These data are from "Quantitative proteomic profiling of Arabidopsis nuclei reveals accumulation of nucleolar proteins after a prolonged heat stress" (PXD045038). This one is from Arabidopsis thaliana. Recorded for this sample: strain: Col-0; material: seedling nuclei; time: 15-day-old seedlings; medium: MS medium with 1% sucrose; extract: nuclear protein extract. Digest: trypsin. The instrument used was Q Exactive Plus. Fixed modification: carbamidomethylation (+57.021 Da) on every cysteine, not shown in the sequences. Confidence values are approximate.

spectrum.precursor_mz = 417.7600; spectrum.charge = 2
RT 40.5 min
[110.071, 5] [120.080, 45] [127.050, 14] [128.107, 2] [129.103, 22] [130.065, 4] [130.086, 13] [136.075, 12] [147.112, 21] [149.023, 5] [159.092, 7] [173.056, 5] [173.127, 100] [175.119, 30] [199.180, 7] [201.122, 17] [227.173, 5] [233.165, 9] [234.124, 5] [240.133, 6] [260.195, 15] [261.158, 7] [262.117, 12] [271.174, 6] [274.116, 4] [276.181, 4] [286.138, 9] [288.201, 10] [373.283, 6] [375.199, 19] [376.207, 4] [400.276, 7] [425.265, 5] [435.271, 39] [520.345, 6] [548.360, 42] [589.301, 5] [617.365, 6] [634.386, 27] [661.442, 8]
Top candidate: SLNFLLK, probability 0.99
Formula: C40H67N9O10
Theoretical neutral mass: 833.5011 Da
Mass error: +5.2 ppm
Cleavages seen: 5 of 6
Stretches of unproven order: S1-L2
Matched peaks: imm(F) at 120.080; y1-H2O at 129.103; y1-NH3 at 130.086; y1 at 147.112; a2 at 173.127; internal LL-CO at 199.180; b2 at 201.122; internal LL at 227.173; internal FL-CO at 233.165; internal NF-CO at 234.124; y2 at 260.195; internal FL at 261.158; internal NF at 262.117; y3 at 373.283; internal LNF at 375.199; y4 at 520.345; y5-NH3 at 617.365; y5 at 634.386